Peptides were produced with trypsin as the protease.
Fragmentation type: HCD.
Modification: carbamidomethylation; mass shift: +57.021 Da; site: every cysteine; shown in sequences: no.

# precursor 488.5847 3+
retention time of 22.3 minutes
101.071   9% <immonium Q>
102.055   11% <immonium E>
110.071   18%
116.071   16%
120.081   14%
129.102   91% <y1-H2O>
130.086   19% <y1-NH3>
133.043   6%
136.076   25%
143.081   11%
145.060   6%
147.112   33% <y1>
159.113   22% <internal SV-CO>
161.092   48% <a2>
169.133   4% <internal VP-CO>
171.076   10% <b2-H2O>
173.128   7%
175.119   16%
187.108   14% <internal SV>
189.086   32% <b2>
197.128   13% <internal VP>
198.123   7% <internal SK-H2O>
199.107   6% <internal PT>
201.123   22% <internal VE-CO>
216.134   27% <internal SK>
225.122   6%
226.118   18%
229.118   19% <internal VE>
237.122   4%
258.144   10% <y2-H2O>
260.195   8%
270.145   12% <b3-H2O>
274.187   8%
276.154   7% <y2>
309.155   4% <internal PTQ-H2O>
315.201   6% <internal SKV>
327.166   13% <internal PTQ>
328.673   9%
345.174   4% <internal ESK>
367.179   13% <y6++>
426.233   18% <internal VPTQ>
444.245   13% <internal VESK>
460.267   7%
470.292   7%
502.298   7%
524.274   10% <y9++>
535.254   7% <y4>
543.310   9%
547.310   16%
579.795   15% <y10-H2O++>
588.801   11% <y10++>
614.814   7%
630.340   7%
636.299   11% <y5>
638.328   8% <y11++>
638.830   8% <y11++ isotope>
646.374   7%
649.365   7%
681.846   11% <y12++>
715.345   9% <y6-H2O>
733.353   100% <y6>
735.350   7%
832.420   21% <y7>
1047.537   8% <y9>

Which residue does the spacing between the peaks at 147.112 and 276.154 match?
A residue mass of 129.043, that of glutamate (E), matches the observed gap of 129.042.

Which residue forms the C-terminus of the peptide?
Residue: lysine (K).

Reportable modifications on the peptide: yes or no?
No, none to report.

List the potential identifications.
{"TSVESKVPTQMEK": "firm"}

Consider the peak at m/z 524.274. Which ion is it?
The ion y9++ gives the peak at m/z 524.274; it corresponds to the last 9 residues (SKVPTQMEK), charge 2+.

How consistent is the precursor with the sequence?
-1.0 ppm, based on a calculated m/z of 488.5852.